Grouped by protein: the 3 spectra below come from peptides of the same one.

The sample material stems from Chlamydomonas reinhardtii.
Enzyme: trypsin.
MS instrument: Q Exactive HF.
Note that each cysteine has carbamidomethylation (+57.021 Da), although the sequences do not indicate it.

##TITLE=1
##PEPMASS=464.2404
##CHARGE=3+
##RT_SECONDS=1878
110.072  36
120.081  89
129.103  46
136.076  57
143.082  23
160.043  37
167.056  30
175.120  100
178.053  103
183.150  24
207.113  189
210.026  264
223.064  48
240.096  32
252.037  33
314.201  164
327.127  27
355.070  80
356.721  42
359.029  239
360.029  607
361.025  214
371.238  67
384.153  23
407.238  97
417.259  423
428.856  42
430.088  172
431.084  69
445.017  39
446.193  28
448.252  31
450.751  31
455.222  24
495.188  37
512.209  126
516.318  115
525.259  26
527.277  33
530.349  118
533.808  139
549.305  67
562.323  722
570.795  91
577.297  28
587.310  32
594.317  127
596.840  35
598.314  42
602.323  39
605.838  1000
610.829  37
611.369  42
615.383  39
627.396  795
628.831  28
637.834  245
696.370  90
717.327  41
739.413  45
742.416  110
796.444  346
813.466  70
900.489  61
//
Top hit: SFQQSADPIGGKR 99%
Peak labels: y1 175.120, y4 417.259, y5 530.349, y6 627.396, y6(2+) 314.201, y7 742.416, y8 813.466, y8(2+) 407.238, y9 900.489, y9(2+) 450.751, y8-NH3 796.444, a2 207.113, imm F 120.081

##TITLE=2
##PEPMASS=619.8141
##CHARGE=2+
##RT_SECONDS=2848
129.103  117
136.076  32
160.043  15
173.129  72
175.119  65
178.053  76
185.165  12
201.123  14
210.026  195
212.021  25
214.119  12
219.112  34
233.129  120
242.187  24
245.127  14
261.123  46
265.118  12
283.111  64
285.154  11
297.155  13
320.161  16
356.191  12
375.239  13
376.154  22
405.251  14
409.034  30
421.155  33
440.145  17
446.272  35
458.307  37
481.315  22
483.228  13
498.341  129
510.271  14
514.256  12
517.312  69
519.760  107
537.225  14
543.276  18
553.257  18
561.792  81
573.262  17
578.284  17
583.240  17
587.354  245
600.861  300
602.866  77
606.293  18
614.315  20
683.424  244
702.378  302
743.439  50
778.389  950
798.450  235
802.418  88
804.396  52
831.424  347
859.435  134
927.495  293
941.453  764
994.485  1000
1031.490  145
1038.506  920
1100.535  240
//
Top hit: TVPYCTAAISR 99%
Peak labels: y1 175.119, y3 375.239, y4 446.272, y5 517.312, y7 778.389, y8 941.453, y9 1038.506, y9(2+) 519.760, b2 201.123, y2-NH3 245.127, a2 173.129, internal PYC 421.155, imm Y 136.076
Apparently also in the isolation window: M(ox)YEDGQPLIR, 2+, precursor 619.30. Ions: y4 498.341, y6 683.424, y7 798.450, y8 927.495

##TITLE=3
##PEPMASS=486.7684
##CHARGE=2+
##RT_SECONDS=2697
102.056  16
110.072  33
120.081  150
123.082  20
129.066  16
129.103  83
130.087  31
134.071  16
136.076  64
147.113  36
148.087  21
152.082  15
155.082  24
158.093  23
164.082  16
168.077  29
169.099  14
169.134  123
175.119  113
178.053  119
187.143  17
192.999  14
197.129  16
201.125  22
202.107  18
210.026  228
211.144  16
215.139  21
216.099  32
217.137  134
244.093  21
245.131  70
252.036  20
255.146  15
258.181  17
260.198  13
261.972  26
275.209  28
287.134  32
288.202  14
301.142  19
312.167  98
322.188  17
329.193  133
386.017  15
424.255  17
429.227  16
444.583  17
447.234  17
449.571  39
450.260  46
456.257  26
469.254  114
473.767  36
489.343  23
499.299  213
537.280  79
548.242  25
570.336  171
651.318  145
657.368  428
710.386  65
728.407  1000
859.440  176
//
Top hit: LMASAGIPGR 99%
Peak labels: y1 175.119, y3 329.193, y5 499.299, y6 570.336, y7 657.368, y8 728.407, y9 859.440, b2 245.131, y1-NH3 158.093, y3-NH3 312.167, a2 217.137, internal AG 129.066, internal PG 155.082, internal IP 211.144, internal SAG 216.099, internal ASAG 287.134

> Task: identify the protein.
DUF676 domain-containing protein (CHLRE_05g233850v5, A0A2K3DRS6).

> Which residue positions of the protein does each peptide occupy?
TVPYCTAAISR (280-290), SFQQSADPIGGKR (316-328), LMASAGIPGR (377-386).

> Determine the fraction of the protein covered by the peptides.
3%, that is 34 of 1035 residues.